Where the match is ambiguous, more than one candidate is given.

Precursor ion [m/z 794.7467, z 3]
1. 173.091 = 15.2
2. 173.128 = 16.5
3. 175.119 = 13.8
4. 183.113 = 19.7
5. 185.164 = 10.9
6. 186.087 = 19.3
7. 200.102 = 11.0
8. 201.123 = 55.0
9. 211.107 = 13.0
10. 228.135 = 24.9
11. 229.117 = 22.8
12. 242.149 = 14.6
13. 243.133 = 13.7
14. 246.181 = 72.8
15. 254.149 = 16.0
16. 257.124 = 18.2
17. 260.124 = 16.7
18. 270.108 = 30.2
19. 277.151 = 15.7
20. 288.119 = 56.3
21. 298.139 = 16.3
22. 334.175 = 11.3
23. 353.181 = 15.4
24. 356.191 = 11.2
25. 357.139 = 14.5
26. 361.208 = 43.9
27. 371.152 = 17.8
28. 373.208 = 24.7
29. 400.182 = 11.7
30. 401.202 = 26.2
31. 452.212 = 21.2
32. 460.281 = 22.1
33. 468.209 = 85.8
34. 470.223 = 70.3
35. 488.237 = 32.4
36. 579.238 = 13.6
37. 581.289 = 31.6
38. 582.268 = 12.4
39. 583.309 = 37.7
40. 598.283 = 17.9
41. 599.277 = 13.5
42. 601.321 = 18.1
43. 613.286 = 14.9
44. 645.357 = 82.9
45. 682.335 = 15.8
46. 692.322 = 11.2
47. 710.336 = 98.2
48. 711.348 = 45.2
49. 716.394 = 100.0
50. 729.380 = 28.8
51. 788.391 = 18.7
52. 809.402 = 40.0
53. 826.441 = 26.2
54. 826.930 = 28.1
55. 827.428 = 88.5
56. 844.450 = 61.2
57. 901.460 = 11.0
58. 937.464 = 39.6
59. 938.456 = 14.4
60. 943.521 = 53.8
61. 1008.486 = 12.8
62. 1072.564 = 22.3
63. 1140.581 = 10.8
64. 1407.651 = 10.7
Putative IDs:
* ATDLSIQPPSADLEVQAGQVDVK isolated at M+1	fairly high, 90%
Mods: none
Elemental formula: C102H169N27O38
Monoisotopic mass: 2380.2122 Da
Explained intensity: 72%
Precursor neutral mass: 2381.218 Da (M+1 peak)
Labelled peaks:
173.091	b2
173.128	internal LS-28
183.113	internal LS-18
186.087	internal GQ
200.102	internal QA
201.123	internal LS
228.135	internal VQ
229.117	internal DL
242.149	internal IQ
243.133	internal LE
246.181	y2
257.124	internal QAG
260.124	a3
270.108	b3-18
288.119	b3
353.181	internal PPSA
356.191	internal VQAG
361.208	y3
373.208	a4
400.182	internal GQVD
401.202	b4
460.281	y4
468.209	internal PPSAD
470.223	b5-18
488.237	b5
583.309	b6-18
601.321	b6
613.286	internal PSADLE
645.357	y6
716.394	y7
729.380	b7
809.402	b8-17
826.441	b8
826.930	y16^2
827.428	y8-17
844.450	y8
943.521	y9
1072.564	y10

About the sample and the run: In terms of species, the sample is from Homo sapiens. The sample: material: cell line; strain: OVKATE. Digestion: trypsin. How were the ions fragmented? By HCD.